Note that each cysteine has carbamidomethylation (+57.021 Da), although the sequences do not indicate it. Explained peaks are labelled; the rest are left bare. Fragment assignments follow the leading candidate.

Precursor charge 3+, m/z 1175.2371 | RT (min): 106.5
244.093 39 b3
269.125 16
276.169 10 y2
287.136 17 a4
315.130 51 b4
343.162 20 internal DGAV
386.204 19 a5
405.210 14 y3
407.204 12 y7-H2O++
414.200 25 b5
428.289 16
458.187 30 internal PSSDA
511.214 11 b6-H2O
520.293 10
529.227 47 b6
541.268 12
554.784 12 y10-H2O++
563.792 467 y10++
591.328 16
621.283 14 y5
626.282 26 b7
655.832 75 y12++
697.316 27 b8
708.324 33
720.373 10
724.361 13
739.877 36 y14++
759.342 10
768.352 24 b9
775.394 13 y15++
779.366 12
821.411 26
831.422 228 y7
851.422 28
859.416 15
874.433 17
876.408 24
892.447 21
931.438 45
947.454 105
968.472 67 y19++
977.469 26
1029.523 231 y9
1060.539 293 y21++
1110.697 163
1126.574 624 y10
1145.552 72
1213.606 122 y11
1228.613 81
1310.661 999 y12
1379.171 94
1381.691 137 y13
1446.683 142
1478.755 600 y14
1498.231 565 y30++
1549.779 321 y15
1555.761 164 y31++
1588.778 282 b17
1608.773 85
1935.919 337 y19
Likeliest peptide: ADGAVDPAATEAPTHAIPSSDAPAPSPPTPLTDETR
Confidence in the match: 99%
PTMs: none
Chemical formula: C150H235N41O57
Share of listed intensity explained: 85%
Bond coverage: 20 of 35
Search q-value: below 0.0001
From protein: Corepressor complex CRC230 (BN1205_106750, A0A0F7V117)
Residues the ladder does not order: A1-G3, T10-H15, A16-I17, P18-D21, P28-T29, P30-L31, T32-D33, T35-R36

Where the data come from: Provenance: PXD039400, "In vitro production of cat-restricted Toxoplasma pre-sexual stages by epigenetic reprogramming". The study covers Homo sapiens and Toxoplasma gondii RH. The study tests whether the transcription factors AP2XII-1 and AP2XI-2 repress merozoite genes in Toxoplasma tachyzoites. Human fibroblasts were infected with an RH strain in which both factors carry auxin-inducible degrons. The cells were treated with indole-3-acetic acid for 24, 32 or 48 h or mock-treated, and whole-proteome changes were measured in three biological replicates per condition. Conditions of this sample: strain: RH AP2XII-1 mAID / AP2XI-2 mAID; material: infected human foreskin fibroblast cells; genotype: AP2XII-1 and AP2XI-2 conditional double knockdown (auxin-inducible degron); treatment: indole-3-acetic acid (AP2 depletion); time: 48 h; medium: DMEM with 10% fetal bovine serum. The protease here was trypsin. Acquired on Q Exactive HF.